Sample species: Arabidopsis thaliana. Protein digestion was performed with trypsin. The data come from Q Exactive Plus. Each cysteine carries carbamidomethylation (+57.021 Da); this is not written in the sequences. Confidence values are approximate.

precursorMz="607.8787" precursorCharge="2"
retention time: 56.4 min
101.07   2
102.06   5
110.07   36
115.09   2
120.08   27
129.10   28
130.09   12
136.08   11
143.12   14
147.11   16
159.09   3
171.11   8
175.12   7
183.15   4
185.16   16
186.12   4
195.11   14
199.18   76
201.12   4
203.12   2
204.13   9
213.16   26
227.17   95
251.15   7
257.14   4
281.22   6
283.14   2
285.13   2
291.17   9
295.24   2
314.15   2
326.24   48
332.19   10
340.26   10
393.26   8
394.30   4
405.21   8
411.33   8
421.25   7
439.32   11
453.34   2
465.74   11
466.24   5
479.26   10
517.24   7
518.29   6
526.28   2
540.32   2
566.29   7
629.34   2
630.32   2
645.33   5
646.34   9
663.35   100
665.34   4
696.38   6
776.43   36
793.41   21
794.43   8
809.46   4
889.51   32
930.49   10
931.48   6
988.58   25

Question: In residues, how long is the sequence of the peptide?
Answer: 11 residues.

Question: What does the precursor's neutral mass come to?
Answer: It comes to 1213.743 Da, via (m/z − 1.00728) × 2.

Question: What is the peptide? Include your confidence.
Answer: LLVLLPSFGQK (confidence 0.99)

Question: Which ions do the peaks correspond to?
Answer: {"imm Q": 101.07, "imm F": 120.08, "y1-H2O": 129.10, "y1-NH3": 130.09, "y1": 147.11, "LV-CO internal": 185.16, "a2": 199.18, "LV internal": 213.16, "b2": 227.17, "b3": 326.24, "y3": 332.19, "a4": 411.33, "b4": 439.32, "y4": 479.26, "PSFGQ internal": 517.24, "y5": 566.29, "y6-H2O": 645.33, "y6": 663.35, "y7": 776.43, "y8": 889.51, "y9": 988.58}